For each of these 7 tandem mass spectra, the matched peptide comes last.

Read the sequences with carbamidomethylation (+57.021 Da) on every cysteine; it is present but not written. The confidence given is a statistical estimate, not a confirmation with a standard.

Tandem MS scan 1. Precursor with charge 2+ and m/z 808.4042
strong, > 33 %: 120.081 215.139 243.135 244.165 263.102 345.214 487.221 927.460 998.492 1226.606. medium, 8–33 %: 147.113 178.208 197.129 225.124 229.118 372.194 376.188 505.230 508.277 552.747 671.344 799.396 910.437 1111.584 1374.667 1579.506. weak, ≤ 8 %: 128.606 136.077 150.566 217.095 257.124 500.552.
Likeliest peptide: ELFDLAQQYYTPK (confidence 99%)
Fragment assignments:
imm(F)	120.081
imm(Y)	136.077
y1	147.113
a2	215.139
b2-H2O	225.124
internal DL	229.118
b2	243.135
y2	244.165
internal QQ	257.124
internal FD	263.102
y3	345.214
b3-H2O	372.194
internal LFD	376.188
b4-H2O	487.221
b4	505.230
y4	508.277
y5	671.344
y6	799.396
y7-NH3	910.437
y7	927.460
y8	998.492
y9	1111.584
y10	1226.606

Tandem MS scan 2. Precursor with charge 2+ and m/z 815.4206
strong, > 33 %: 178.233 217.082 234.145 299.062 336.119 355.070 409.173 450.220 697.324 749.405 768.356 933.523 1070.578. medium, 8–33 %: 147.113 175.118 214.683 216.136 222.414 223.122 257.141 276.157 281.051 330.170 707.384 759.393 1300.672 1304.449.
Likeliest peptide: TDITEHALSVLSESK (confidence 99%)
Fragment assignments:
y1	147.113
y2-H2O	216.136
b2	217.082
y2	234.145
b3	330.170
y4	450.220
b6	697.324
y13++	707.384
y7	749.405
b7	768.356
y9	933.523
y10	1070.578
y12	1300.672

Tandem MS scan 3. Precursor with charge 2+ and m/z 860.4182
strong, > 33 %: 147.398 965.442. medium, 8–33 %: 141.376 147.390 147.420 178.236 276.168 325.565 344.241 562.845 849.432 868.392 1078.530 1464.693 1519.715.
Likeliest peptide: VTPDASALPPHGEGDTR (confidence 90%)
Fragment assignments:
y2	276.168
y8	868.392
y9	965.442
y10	1078.530
y15	1519.715

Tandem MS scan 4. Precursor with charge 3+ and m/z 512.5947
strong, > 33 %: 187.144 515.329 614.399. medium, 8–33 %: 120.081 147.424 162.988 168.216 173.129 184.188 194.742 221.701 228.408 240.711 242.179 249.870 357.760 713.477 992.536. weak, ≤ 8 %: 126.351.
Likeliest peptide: ESFENTDVVNLLR (confidence 90%)
Fragment assignments:
imm(F)	120.081
y4	515.329
y5	614.399
y6	713.477

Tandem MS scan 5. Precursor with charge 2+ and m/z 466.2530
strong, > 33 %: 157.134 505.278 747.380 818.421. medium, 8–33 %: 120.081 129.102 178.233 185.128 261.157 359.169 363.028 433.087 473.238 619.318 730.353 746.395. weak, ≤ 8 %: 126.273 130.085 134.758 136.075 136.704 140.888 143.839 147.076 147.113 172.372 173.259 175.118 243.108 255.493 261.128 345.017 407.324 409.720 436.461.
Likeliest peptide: IAQNPFNK (confidence 99%)
Fragment assignments:
imm(F)	120.081
y1-H2O	129.102
y1-NH3	130.085
y1	147.113
a2	157.134
b2	185.128
internal QN	243.108
y2	261.157
internal NPF	359.169
y4	505.278
y5	619.318
y6-NH3	730.353
y6	747.380
y7	818.421

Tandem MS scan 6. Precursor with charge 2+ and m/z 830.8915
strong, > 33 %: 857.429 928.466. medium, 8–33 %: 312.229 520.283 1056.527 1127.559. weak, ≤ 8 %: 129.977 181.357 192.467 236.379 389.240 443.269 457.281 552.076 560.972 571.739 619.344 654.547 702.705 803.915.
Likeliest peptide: AEFDAAQAPCPSQLR (confidence 90%)
Fragment assignments:
y7	857.429
y8	928.466
y9	1056.527
y10	1127.559

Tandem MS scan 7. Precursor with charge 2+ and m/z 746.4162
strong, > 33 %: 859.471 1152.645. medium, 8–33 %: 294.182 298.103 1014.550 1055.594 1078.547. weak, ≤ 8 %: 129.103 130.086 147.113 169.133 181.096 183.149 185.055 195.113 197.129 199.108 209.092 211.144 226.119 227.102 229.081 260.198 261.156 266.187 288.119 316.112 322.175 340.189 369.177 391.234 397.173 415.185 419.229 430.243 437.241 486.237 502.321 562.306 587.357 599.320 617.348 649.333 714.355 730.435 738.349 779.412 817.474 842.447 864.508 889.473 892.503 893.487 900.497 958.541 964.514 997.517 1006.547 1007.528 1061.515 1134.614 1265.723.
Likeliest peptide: EPLPPVPLSGMLNK (confidence 99%)
Fragment assignments:
y1-H2O	129.103
y1-NH3	130.086
y1	147.113
internal PV-CO	169.133
internal PL-CO	183.149
internal PP	195.113
internal PV	197.129
a2	199.108
b2-H2O	209.092
internal PL	211.144
b2	227.102
y2	261.156
internal PPV	294.182
b3-H2O	322.175
b3	340.189
internal PPVP	391.234
b4-H2O	419.229
y8++	430.243
b4	437.241
internal PLSGM	486.237
y5	562.306
internal PLSGML	599.320
y6	649.333
y8-NH3	842.447
y8	859.471
y9	958.541
y10	1055.594
y11	1152.645
y12	1265.723

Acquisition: Species in the dataset: Spodoptera frugiperda and Trichoplusia ni. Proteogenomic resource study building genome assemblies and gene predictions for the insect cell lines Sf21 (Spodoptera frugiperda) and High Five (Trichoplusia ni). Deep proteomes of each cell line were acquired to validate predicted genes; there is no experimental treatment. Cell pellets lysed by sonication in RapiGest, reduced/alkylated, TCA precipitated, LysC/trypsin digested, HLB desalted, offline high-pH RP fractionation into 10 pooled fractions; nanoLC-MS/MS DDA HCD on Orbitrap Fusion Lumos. Protease for the digest: trypsin. Fragments with a clear isotope pattern were recalculated as singly charged ions.